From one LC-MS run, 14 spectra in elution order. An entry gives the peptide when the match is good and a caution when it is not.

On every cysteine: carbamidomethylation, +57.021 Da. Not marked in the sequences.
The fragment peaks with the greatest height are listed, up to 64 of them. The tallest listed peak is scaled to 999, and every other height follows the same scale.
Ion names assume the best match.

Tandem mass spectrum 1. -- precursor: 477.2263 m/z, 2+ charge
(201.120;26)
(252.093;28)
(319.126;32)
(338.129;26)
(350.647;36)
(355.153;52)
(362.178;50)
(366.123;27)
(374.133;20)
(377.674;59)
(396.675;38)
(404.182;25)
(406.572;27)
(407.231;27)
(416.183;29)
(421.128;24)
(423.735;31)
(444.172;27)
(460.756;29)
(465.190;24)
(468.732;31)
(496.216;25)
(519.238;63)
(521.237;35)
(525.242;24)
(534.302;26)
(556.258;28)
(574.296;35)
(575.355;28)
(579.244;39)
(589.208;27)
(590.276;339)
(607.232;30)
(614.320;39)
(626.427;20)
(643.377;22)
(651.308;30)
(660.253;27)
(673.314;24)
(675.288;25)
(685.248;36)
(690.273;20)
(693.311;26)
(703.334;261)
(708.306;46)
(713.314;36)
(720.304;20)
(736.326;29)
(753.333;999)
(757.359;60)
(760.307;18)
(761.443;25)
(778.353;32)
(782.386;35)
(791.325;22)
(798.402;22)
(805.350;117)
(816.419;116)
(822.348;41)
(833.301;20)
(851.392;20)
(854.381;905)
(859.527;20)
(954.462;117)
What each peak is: 519.24 -> y_4, 590.28 -> y_5 +A, 753.33 -> y_6 +Y, 854.38 -> y_7 +T, 201.12 -> b_2 +VT, 736.33 -> y_6-17, 465.19 -> int TYAE
Possible sequences:
1. VTYAENEK (55%)

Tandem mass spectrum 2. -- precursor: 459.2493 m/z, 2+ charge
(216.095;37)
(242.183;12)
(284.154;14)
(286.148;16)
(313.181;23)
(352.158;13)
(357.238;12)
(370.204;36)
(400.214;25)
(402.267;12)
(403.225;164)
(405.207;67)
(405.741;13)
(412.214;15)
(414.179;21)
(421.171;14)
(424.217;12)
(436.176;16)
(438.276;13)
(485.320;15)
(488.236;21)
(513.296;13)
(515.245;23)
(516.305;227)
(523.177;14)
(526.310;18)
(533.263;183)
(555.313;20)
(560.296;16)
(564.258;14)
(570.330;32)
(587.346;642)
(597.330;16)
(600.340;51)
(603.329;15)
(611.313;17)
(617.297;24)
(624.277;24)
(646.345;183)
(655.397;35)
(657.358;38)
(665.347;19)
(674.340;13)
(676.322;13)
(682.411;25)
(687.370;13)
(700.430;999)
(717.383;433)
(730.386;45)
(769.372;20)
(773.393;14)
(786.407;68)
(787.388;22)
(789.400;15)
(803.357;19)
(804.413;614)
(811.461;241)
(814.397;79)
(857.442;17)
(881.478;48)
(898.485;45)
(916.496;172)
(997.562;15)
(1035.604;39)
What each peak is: 405.21 -> y_3 +TER, 533.26 -> y_4 +Q, 646.35 -> y_5 +L, 717.38 -> y_6 +A, 804.41 -> y_7 +S, 513.30 -> b_5, 286.15 -> y_2-18, 786.41 -> y_7-18, 787.39 -> y_7-17
Possible sequences:
1. LSALQTER (95%)
Theoretical neutral mass: 916.4978 Da
Precursor error: -15.0 ppm
Explained intensity: 31%
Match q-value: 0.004
Protein: Kinesin motor domain-containing protein (PDIGIT_LOCUS701, A0A9W4XDF8)
Position in protein: 1505-1512
Probably co-isolated: SQIALGQAK/2 at m/z 458.26, with 216.10 -> b_2, 400.21 -> b_4, 403.23 -> y_4, 587.35 -> y_6, 700.43 -> y_7

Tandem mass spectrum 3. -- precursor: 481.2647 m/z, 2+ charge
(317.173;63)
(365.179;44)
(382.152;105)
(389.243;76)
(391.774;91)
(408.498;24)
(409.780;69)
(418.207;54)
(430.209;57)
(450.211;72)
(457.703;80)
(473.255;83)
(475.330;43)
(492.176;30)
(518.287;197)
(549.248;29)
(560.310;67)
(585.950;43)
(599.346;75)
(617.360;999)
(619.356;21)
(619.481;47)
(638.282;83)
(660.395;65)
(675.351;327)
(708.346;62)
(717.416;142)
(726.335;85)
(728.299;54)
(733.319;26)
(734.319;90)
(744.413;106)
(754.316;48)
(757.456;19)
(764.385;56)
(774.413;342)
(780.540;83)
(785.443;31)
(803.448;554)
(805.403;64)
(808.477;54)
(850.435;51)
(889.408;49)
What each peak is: 389.24 -> y_3 +TLR, 518.29 -> y_4 +E, 617.36 -> y_5 +V, 803.45 -> y_7 +SV, 599.35 -> y_5-18, 785.44 -> y_7-18
Possible sequences:
1. GTSVVETLR (65%)

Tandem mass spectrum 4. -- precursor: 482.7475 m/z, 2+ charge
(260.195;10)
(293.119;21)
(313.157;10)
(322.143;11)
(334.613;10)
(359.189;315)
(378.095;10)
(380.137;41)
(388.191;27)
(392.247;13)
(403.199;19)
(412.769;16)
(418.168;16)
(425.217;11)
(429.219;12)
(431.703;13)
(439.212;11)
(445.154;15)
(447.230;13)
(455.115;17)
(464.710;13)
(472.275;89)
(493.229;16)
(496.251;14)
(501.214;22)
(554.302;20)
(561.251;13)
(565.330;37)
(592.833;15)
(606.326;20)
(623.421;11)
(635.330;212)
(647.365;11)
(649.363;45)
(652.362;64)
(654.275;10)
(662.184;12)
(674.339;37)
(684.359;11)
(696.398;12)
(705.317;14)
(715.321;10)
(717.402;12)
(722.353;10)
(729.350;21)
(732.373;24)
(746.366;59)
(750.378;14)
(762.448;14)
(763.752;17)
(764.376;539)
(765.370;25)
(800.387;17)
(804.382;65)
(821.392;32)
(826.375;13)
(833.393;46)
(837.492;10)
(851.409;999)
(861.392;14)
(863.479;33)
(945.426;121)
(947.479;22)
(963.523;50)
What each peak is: 359.19 -> y_3 +PDK, 472.28 -> y_4 +L, 635.33 -> y_5 +Y, 764.38 -> y_6 +E, 851.41 -> y_7 +S, 493.23 -> b_4, 746.37 -> y_6-18, 833.39 -> y_7-18, 800.39 -> b_7-18
Possible sequences:
1. LSEYLPDK (95%)
Theoretical neutral mass: 963.4913 Da
Precursor error: -11.3 ppm
Explained intensity: 66%
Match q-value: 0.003
Protein: Glucose-methanol-choline oxidoreductase N-terminal domain-containing protein (PDIGIT_LOCUS13166, A0A9W4UQ24)
Position in protein: 32-39

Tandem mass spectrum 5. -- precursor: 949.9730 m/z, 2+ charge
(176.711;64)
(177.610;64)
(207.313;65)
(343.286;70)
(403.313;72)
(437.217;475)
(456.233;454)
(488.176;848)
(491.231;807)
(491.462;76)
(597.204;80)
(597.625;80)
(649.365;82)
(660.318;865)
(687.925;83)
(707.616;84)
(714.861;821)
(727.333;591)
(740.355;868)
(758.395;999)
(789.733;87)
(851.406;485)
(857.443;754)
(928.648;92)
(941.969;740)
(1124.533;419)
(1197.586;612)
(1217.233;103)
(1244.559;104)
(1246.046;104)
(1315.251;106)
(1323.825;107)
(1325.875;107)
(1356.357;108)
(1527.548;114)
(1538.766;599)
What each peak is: no assignments
Possible sequences: no reliable match

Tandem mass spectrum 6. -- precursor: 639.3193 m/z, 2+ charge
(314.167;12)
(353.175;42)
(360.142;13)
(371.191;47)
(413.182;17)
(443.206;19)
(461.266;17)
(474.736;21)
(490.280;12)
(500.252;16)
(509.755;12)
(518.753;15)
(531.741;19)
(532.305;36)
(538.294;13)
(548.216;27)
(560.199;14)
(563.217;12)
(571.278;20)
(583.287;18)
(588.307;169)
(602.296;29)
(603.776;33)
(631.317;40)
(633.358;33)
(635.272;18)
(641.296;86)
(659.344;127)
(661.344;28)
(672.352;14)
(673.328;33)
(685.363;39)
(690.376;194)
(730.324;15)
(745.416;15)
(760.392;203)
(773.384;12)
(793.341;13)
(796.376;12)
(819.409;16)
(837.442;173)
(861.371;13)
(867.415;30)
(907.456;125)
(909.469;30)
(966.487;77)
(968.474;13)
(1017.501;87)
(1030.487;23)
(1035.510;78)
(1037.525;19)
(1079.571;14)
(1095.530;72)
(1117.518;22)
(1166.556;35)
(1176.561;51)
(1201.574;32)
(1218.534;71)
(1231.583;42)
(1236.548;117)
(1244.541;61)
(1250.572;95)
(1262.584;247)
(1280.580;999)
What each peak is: 588.31 -> y_5, 659.34 -> y_6 +A, 760.39 -> y_7 +T, 907.46 -> y_8 +F, 1035.51 -> y_9 +Q, 371.19 -> b_3 +EIQ, 571.28 -> y_5-17, 1017.50 -> y_9-18, 500.25 -> b_4-18
Possible sequences:
1. EIQFTAPTSQR (95%)
Theoretical neutral mass: 1276.6412 Da
Precursor error: -13.4 ppm
Explained intensity: 22%
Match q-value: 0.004
Protein: PH domain-containing protein (PDIGIT_LOCUS7539, A0A9W4UEY8)
Position in protein: 1624-1634

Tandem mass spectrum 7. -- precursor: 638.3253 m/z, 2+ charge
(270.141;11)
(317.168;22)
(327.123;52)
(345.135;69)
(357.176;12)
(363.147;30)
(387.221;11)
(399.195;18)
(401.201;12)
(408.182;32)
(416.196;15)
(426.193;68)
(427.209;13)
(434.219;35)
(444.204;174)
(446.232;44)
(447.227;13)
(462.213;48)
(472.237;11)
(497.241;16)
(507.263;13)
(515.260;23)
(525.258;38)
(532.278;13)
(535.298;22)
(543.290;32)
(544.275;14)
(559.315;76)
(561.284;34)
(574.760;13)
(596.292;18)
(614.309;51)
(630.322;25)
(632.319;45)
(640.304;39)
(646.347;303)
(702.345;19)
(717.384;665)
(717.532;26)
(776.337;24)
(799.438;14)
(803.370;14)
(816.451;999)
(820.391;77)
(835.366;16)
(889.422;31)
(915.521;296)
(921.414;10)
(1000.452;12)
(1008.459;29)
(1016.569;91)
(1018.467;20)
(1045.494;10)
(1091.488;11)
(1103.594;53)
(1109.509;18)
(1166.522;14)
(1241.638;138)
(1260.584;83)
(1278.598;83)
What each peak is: no assignments
Possible sequences: unknown

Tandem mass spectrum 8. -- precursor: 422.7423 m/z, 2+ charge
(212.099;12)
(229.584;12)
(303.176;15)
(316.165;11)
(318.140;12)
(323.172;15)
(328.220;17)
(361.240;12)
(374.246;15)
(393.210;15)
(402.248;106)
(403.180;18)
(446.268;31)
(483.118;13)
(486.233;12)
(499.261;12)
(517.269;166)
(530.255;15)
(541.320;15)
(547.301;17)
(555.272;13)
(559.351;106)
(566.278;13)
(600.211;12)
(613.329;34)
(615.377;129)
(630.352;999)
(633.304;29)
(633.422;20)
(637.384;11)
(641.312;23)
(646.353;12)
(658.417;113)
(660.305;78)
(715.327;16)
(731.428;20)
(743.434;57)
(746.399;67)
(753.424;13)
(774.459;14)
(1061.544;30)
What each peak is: 517.27 -> y_4, 630.35 -> y_5 +L, 743.43 -> y_6 +I, 328.22 -> b_3 +TIL, 499.26 -> y_4-18, 613.33 -> y_5-17
Possible sequences:
1. TILDLNR (85%)
Theoretical neutral mass: 843.4814 Da
Precursor error: -13.4 ppm
Explained intensity: 55%
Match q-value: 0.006
Protein: Heme peroxidase (PDIGIT_LOCUS1311, A0A9W4U2M6)
Position in protein: 370-376

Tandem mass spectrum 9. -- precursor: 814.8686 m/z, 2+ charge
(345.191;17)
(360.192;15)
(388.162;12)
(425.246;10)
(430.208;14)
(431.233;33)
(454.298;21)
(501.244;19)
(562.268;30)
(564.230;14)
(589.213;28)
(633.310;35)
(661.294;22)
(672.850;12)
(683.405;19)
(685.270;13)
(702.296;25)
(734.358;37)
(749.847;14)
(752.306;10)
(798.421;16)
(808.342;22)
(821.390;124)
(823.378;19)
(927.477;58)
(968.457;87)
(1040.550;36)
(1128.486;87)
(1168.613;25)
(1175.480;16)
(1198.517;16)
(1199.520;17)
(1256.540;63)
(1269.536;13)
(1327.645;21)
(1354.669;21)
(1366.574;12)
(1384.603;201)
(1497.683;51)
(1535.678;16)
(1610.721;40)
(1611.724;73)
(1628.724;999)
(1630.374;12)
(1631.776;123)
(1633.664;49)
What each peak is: 454.30 -> y_4, 683.41 -> y_6 +TQ, 798.42 -> y_7 +D, 927.48 -> y_8 +E, 1040.55 -> y_9 +I, 1168.61 -> y_10 +Q, 1354.67 -> y_11 +W, 589.21 -> b_4, 702.30 -> b_5 +I, 1175.48 -> b_9, 685.27 -> b_5-17
Possible sequences:
1. CNWQIEDTQPPLK (90%)
Theoretical neutral mass: 1627.7664 Da
Precursor error: -26.9 ppm
Explained intensity: 11%
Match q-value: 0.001
Protein: Oxysterol-binding protein (PDIGIT_LOCUS11571, A0A9W4UQD2)
Position in protein: 151-163

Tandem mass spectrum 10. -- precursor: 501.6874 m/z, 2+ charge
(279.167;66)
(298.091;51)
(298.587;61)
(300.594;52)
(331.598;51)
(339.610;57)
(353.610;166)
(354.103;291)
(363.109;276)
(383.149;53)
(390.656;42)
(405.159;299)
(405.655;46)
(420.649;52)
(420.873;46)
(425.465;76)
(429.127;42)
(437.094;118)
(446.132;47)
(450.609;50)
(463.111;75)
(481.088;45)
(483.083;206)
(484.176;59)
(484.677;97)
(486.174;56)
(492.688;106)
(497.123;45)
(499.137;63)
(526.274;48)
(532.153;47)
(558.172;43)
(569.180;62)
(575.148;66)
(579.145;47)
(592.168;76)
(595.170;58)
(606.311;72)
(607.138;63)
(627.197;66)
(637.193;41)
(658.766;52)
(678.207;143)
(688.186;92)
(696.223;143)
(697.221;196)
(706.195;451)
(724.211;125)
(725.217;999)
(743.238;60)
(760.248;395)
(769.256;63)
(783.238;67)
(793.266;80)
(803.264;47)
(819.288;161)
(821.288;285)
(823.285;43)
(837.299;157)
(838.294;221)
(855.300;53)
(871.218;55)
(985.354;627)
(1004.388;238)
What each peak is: no assignments
Possible sequences: unidentified

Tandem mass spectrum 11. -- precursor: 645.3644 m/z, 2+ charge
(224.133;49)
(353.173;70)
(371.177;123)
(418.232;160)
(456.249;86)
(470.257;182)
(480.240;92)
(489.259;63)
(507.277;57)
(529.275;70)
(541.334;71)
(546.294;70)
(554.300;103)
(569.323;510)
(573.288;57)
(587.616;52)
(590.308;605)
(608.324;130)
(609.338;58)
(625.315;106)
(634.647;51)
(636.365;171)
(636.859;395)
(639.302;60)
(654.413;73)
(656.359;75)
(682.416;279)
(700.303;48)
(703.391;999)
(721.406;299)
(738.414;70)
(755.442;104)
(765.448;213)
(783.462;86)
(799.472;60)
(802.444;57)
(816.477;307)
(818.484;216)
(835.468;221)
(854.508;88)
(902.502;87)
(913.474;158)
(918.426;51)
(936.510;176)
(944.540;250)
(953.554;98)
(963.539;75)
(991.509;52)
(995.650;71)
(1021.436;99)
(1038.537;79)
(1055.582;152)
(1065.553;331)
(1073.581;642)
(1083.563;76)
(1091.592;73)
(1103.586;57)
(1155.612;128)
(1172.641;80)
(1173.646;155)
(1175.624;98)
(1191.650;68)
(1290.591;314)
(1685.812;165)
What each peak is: no assignments
Possible sequences: no peptide assigned

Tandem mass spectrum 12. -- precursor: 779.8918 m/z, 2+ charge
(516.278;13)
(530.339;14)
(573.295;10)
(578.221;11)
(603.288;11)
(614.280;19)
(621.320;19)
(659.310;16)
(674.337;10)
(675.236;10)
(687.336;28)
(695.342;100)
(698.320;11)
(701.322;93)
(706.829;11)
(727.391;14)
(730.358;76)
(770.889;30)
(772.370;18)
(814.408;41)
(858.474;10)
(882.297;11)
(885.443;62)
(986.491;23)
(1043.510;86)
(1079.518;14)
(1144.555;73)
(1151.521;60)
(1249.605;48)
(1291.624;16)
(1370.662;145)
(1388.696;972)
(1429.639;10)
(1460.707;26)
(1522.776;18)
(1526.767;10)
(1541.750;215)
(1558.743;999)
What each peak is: no assignments
Possible sequences: unassigned

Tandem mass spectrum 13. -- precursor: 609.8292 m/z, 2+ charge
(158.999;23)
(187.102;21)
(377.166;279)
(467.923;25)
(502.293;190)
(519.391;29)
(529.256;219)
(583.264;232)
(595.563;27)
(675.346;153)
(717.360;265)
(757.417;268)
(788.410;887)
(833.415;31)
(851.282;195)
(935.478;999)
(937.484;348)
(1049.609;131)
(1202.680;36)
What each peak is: no assignments
Possible sequences: no confident match

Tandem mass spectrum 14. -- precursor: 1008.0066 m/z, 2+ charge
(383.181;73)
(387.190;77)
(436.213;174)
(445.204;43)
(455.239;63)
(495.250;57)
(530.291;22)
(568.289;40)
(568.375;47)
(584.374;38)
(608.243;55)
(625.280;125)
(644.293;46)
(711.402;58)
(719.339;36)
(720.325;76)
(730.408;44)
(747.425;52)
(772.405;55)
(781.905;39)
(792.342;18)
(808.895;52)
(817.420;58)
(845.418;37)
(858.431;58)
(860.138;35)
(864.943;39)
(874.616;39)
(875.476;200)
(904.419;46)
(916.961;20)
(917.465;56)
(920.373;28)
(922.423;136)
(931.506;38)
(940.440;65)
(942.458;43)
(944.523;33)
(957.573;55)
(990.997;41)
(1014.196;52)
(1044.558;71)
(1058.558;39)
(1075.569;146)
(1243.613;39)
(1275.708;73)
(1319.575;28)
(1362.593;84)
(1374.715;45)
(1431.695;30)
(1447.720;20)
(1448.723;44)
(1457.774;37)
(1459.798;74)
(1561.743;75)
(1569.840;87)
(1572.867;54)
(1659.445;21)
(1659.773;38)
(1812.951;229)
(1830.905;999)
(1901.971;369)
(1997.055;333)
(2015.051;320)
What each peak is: 584.37 -> y_5, 1075.57 -> y_9, 1275.71 -> y_11 +SI, 1447.72 -> y_13 +GD, 1830.91 -> y_17, 1901.97 -> y_18 +A, 940.44 -> b_10, 730.41 -> y_6-17, 1058.56 -> y_9-17, 772.41 -> y_14-18^2+, 858.43 -> y_16-18^2+, 436.21 -> b_5-18, 922.42 -> b_10-18
Possible sequences:
1. [Acetyl]-AAPTANGDSIAEQYNLLPK (85%)
Theoretical neutral mass: 2014.0007 Da
Precursor error: -1.0 ppm
Explained intensity: 39%
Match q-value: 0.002
Protein: Eukaryotic translation initiation factor 3 subunit E (INT6, A0A9W4UKV9)
Position in protein: 2-20

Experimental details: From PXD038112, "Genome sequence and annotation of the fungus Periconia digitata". This one is from Periconia digitata. Recorded for this sample: strain: Y3 (CNCM I-4278); material: mycelium. Digestion of the proteins employed trypsin. The instrument in this experiment was timsTOF Pro.